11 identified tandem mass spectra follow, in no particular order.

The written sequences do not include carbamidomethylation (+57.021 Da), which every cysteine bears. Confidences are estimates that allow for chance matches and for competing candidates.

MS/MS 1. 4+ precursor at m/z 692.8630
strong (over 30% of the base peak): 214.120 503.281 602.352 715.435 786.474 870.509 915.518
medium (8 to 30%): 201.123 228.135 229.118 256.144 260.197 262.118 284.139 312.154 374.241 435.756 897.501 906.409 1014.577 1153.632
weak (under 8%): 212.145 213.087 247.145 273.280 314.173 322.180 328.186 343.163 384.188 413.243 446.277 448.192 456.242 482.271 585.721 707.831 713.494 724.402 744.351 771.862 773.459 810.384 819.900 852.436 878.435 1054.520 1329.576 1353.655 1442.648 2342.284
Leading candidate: NVSTSTDAASVVHGTDLVVEAIVENLK [very likely]
Protein match: Hydroxyacyl-coenzyme A dehydrogenase, mitochondrial (hadh, Q6DI22)
Fragment annotation: 602.352 y5+; 786.474 y7+; 915.518 y8+; 715.435 y6+; 214.120 b2+; 503.281 y4+; 1014.577 y9+; 229.118 internal DL; 201.123 internal DL-CO; 374.241 y3+; 228.135 internal NL; 897.501 y8-H2O+; 260.197 y2+; 343.163 internal VEN; 413.243 internal VEAI; 384.188 b4-H2O+; 852.436 y25+++; 771.862 b16++; 314.173 internal EAI; 328.186 internal DLV

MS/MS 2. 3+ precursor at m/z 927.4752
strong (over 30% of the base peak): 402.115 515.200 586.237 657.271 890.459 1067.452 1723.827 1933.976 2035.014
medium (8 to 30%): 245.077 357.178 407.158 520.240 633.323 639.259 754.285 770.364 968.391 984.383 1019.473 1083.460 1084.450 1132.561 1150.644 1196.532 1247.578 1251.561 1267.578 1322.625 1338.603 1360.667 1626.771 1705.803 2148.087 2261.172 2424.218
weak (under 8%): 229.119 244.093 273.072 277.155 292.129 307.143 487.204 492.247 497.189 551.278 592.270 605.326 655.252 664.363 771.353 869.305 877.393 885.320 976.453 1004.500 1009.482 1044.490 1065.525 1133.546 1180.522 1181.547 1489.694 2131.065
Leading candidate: LDQYLLTPLPHELDQNPELSTSTR [near certain]
Protein match: Chloride intracellular channel protein 2 (clic3, Q6P5J7)
Fragment annotation: 1723.827 y15+; 2035.014 y18+; 1933.976 y17+; 890.459 y8+; 2261.172 y20+; 2148.087 y19+; 520.240 b4+; 357.178 b3+; 1132.561 y10+; 1360.667 y12+; 633.323 b5+; 1247.578 y11+; 407.158 internal DQY; 2424.218 y21+; 1705.803 y15-H2O+; 1626.771 y14+; 1489.694 y13+; 2131.065 y19-NH3+; 229.119 b2+; 1004.500 y9+; 592.270 internal PHELD; 605.326 a5+; 244.093 internal DQ; 551.278 y5+; 492.247 a4+; 664.363 y6+; 277.155 internal YL; 1009.482 y18-NH3++; 292.129 internal QY

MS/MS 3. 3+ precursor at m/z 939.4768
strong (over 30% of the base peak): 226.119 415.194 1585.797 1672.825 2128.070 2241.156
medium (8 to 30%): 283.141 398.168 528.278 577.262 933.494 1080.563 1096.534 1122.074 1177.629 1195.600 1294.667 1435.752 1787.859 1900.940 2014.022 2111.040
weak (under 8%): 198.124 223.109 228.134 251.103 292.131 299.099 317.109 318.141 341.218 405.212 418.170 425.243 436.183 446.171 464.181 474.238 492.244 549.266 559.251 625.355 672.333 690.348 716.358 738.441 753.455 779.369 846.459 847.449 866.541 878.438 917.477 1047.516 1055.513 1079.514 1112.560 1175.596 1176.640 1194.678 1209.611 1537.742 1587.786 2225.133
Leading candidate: WEVHGIVSFGPIGCTVENKPSVFTR [very likely]
Protein match: Uncharacterized protein LOC561476 precursor (zgc:112285, Q4V9I6)
Fragment annotation: 415.194 b3+; 528.278 b9++; 2111.040 b19+; 1209.611 b11+; 1047.516 b19-NH3++; 292.131 internal SFG; 1112.560 b10+; 1176.640 y10+; 690.348 b13++; 1055.513 b9+

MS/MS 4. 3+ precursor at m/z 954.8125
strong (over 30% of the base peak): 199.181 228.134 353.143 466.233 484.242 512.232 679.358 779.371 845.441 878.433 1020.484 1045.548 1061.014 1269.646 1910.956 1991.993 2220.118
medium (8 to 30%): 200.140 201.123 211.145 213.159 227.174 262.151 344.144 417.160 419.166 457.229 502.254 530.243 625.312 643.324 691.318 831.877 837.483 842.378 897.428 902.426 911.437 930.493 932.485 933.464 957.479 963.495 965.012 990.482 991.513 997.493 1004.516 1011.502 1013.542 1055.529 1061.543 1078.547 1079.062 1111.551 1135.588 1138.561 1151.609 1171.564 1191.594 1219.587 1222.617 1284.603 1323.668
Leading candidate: SVDDLLVEGITELCVAKPEDLPFM(+15.99)R [very likely]
Protein match: Si:dkeyp-69e1.8 (si:dkeyp-69e1.8, A0A8M2BB16)
Fragment annotation: 1020.484 y8+; 1061.014 y18++; 2220.118 y19+; 1991.993 y17+; 512.232 b5-H2O+; 679.358 y5+; 344.144 internal DDL; 457.229 internal DDLL; 643.324 b6+; 530.243 b5+; 1219.587 y10+; 911.437 y15++; 417.160 b4+; 902.426 y15-H2O++; 625.312 b6-H2O+

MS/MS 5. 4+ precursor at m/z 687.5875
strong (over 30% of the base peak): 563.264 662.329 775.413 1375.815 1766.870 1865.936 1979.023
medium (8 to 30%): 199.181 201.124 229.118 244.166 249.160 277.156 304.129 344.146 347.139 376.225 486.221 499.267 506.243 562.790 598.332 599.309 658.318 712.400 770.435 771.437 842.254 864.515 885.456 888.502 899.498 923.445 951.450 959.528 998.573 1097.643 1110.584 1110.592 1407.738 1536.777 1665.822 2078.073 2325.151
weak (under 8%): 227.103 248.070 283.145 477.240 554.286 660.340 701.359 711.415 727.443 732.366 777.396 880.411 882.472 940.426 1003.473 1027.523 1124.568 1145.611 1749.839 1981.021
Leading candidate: SSFTSCVLVTEEHDTAIVVEPDRR [very likely]
Protein match: Fructose-1,6-bisphosphatase 1a isoform X1 (fbp1a, A0AC58JHQ4)
Fragment annotation: 1766.870 y15+; 1979.023 y17+; 1865.936 y16+; 1665.822 y14+; 2078.073 y18+; 1407.738 y12+; 1536.777 y13+; 2325.151 y20+; 304.129 b3-H2O+; 347.139 internal SCV; 660.340 y17+++; 1749.839 y15-NH3+

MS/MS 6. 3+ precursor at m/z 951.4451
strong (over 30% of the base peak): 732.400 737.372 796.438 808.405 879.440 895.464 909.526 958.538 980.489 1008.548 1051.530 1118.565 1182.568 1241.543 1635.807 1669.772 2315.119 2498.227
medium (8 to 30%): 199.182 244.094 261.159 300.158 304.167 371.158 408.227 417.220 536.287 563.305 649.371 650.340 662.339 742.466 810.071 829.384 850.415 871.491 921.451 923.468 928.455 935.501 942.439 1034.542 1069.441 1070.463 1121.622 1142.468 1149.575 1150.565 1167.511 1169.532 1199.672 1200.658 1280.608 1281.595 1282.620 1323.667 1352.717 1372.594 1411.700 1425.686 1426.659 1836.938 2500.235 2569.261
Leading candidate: HDDTLSEESGAVMQCALLYTTIGGQR [very likely]
Protein match: Protein transport protein Sec24D (sec24d, F1QRB4)
Fragment annotation: 895.464 y8+; 1008.548 y9+; 1241.543 b12+; 732.400 y7+; 1142.468 b11+; 417.220 y4+; 1121.622 y10+; 1372.594 b13+; 1352.717 y12+; 1426.659 prec++

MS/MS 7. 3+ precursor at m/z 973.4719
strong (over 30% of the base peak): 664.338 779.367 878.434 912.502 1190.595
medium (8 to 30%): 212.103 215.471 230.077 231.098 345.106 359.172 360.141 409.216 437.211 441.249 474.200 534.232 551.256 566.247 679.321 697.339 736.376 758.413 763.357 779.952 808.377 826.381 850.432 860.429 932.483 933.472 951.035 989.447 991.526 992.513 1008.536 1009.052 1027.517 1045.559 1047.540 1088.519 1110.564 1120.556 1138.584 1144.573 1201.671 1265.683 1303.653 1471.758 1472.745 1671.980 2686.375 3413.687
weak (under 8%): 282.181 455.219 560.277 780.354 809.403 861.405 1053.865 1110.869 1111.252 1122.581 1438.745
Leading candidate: EPEVEIEYVTEEPAIYDPNFIFFK [very likely]
Protein match: Splicing factor 3B subunit 2 (sf3b2, A7YT51)
Fragment annotation: 912.502 y7+; 1190.595 y9+; 1027.517 y8+; 437.211 b4-H2O+; 1471.758 y12+; 989.447 b8+; 1088.519 b9+; 736.376 y12++; 359.172 internal PNF; 441.249 y3+; 1303.653 y10+; 566.247 b5-H2O+; 679.321 b6-H2O+; 474.200 internal DPNF; 697.339 b6+; 808.377 b7-H2O+; 360.141 internal TEE; 826.381 b7+; 282.181 internal PAI; 455.219 b4+

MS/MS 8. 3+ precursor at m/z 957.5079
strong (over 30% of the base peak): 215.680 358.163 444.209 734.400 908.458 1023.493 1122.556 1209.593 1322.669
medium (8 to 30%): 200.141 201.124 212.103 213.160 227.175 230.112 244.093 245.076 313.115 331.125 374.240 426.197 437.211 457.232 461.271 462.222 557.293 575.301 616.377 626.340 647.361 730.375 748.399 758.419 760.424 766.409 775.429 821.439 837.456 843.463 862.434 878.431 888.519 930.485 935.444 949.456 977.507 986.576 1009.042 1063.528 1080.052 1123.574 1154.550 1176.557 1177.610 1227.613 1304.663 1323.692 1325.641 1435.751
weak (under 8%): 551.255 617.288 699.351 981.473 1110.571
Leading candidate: SSSSIIITPTTFSLIISVDSSSSVSNIK [very likely]
Protein match: Apolipoprotein Bb, tandem duplicate 1 isoform X1 (apobb.1, A0A8M2B7H0)
Fragment annotation: 1209.593 y12+; 1023.493 y10+; 1322.669 b13+; 444.209 b5-H2O+; 1122.556 y11+; 908.458 y9+; 734.400 y7+; 461.271 y4+; 647.361 y6+; 557.293 b6-H2O+; 766.409 y15-NH3++; 821.439 y8+; 1435.751 b14+; 1304.663 b13-H2O+; 244.093 b3-H2O+; 462.222 b5+; 201.124 internal SI; 331.125 b4-H2O+; 575.301 b6+; 227.175 internal II; 374.240 y3+

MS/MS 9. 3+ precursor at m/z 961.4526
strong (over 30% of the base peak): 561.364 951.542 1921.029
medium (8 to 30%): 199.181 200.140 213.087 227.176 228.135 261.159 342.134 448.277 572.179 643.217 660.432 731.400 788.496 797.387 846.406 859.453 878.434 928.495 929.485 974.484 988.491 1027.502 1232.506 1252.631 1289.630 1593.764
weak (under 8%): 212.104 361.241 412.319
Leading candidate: LLEDFLQEGEDPDEDDAYQVLSTLK [near certain]
Protein match: Cohesin subunit SA (stag2b, A0A0R4IZR5)
Fragment annotation: 561.364 y5+; 951.542 y8+; 448.277 y4+; 1252.631 y11+; 988.491 b8+; 660.432 y6+; 797.387 y14++; 788.496 y7+; 200.140 internal QV-CO; 213.087 internal DP; 228.135 internal QV; 859.453 b7+; 199.181 a2+; 731.400 b6+; 1593.764 y14+; 227.176 b2+; 261.159 internal FL; 1027.502 b9-H2O+; 361.241 y3+

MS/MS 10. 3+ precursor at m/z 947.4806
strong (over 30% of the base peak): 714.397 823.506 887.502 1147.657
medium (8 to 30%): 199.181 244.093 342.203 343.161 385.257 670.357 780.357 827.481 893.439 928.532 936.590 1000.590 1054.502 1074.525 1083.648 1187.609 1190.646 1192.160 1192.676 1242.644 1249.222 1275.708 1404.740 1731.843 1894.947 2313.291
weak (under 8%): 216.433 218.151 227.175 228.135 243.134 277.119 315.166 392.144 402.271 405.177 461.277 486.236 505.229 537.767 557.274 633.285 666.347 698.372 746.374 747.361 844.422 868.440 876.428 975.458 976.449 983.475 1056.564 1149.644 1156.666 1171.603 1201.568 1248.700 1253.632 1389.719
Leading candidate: YTPPGAGSYTIMVLFADQTIPMTPIR [very likely]
Protein match: Filamin-A isoform X1 (flna, A0A8M3AYA1)
Fragment annotation: 714.397 y6+; 827.481 y7+; 1242.644 y11+; 385.257 y3+; 928.532 y8+; 1389.719 y12+; 1171.603 y10+

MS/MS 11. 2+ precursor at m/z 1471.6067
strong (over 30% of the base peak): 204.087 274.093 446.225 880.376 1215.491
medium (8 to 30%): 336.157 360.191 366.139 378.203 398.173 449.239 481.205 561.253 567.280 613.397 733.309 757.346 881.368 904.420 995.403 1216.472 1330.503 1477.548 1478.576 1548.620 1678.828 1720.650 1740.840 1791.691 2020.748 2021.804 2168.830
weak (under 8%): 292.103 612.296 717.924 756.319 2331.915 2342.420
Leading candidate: LTYAYYFGGDAGDAFDGYDFGDDPSDK [near certain]
Protein match: Fgg protein (fgg, Q7ZVG7)
Fragment annotation: 446.225 y4+; 1215.491 y11+; 880.376 y8+; 733.309 y7+; 360.191 b3-H2O+; 449.239 b4+; 398.173 internal YAY; 1720.650 y16+; 336.157 internal TYA; 1330.503 y12+; 1791.691 y17+; 1477.548 y13+; 904.420 b7-H2O+; 561.253 y5+; 2020.748 y20+; 1548.620 y14+; 378.203 b3+; 995.403 y9+; 757.346 b6-H2O+; 612.296 b5+

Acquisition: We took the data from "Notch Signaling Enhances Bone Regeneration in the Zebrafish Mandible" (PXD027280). In terms of species, the sample is from Danio rerio. Homogenized mandible tissue protein (200 µg) digested by FASP with LysC and trypsin, C18 desalted; nanoUPLC 180 min reversed-phase gradient on Q Exactive HF, positive ESI, Top15 data-dependent HCD. Protein digestion was performed with trypsin. The spectra were recorded on Q Exactive HF. These are deconvoluted peaks, so an ion of higher charge, the precursor included, can appear at its 1+ m/z.